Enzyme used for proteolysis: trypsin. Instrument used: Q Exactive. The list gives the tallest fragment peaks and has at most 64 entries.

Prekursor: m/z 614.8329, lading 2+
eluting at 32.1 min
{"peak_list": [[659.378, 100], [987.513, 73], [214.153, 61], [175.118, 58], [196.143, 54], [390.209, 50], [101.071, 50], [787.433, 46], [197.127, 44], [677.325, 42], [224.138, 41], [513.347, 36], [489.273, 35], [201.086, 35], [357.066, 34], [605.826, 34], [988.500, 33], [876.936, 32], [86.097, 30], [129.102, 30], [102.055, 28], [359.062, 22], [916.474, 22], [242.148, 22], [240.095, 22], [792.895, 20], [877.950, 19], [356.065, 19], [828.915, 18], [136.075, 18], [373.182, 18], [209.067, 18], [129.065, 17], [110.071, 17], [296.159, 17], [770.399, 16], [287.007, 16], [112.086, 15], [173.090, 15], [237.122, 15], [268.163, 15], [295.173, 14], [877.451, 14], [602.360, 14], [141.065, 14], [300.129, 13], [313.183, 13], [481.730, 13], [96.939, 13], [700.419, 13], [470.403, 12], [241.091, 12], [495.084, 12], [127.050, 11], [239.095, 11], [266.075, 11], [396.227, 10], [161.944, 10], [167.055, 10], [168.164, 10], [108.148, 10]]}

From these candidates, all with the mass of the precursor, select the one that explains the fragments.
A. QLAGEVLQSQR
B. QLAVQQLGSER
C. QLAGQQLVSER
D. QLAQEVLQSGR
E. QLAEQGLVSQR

QLAEQGLVSQR, candidate E.

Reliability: confident
Fragment annotation:
m/z 86.097: L/I immonium
m/z 101.071: a1
m/z 102.055: E immonium
m/z 112.086: R-NH3 immonium
m/z 173.090: int(AE-CO)
m/z 175.118: y1
m/z 201.086: int(AE)
m/z 214.153: a2
m/z 224.138: b2-H2O
m/z 242.148: b2
m/z 295.173: b3-H2O
m/z 296.159: b3-NH3
m/z 313.183: b3
m/z 373.182: y3-NH3
m/z 390.209: y3
m/z 489.273: y4
m/z 602.360: y5
m/z 605.826: p-H2O 2+
m/z 659.378: y6
m/z 770.399: y7-NH3
m/z 787.433: y7
m/z 916.474: y8
m/z 987.513: y9